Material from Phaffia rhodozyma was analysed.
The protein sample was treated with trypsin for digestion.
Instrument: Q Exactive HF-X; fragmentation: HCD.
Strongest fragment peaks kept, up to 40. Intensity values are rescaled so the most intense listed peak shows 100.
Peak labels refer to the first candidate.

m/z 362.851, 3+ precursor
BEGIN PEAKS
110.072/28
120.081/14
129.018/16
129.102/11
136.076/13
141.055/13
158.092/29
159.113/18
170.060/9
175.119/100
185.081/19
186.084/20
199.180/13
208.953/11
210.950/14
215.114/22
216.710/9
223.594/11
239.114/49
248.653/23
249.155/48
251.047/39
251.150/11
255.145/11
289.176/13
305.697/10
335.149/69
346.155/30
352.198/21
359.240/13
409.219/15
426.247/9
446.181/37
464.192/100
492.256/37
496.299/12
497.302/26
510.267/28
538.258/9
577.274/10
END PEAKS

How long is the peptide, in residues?
The peptide has 9 residues.

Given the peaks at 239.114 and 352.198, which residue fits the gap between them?
Observed 113.084, residue mass 113.084, matched to leucine or isoleucine (L/I).

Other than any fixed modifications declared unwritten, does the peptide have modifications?
Yes, it bears carbamidomethylation on C8.

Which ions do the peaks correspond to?
175.119 [y1 +R], 335.149 [y2 +C[Carbamidomethyl]], 464.192 [y3 +E], 577.274 [y4 +I], 239.114 [b2 +TH], 352.198 [b3 +L], 409.219 [b4 +G], 510.267 [b5 +T], 158.092 [y1-NH3], 446.181 [y3-H2O], 223.594 [y3-H2O(2+)], 492.256 [b5-H2O], 251.150 [int(HL)], 110.072 [imm. H]

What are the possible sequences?
THLGTIEC[Carbamidomethyl]R [very strong]

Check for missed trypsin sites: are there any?
Zero missed sites.

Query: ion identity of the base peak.
Ion y3 is the peak at m/z 464.192: the last 3 residues (ECR), charge 1+.

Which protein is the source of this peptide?
Splicing factor 3a subunit 2 (A0A0F7SHK5), residues 49 to 57.

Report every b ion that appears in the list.
b2, b3, b4 and b5.